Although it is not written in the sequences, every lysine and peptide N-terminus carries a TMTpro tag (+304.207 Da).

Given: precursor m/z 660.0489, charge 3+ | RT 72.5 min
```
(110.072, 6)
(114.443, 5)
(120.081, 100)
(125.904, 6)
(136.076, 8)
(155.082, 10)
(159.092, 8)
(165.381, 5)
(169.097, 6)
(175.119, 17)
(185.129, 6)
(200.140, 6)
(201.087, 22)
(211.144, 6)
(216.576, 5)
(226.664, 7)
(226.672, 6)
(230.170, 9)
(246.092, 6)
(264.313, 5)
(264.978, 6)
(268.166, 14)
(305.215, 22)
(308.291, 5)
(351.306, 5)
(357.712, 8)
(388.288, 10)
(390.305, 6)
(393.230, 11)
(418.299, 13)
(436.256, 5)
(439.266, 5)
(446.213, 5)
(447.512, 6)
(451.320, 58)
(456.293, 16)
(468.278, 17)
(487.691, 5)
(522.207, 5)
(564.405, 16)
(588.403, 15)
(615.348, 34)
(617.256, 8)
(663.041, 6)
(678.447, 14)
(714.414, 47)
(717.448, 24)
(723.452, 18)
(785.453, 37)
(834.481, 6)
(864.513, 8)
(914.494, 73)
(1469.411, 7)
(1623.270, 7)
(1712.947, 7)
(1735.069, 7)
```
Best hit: YFVAELAAMNIK [99%]
Modifications: only the fixed ones
Calculated mass: 1977.1255 Da
From protein: DNA-directed RNA polymerase I subunit RPA2 (POLR1B, Q9H9Y6)
Observed mass: 1977.125 Da
Stretches of unproven order: L6-M9
Peak labels:
immonium F: 120.08
immonium Y: 136.08
int(LA): 185.13
int(AE): 201.09
int(MN): 246.09
whole tag: 305.22
y(1): 451.32
b(1): 468.28
y(2): 564.41
b(2): 615.35
y(3): 678.45
b(3): 714.41
b(4): 785.45
b(5): 914.49

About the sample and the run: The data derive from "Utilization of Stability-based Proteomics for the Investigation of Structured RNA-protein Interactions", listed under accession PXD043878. Sample source (organism): Homo sapiens. Recorded for this sample: strain: LNCaP; material: nuclear lysate. Proteins were proteolysed with trypsin. Setup: Orbitrap Exploris 480, HCD.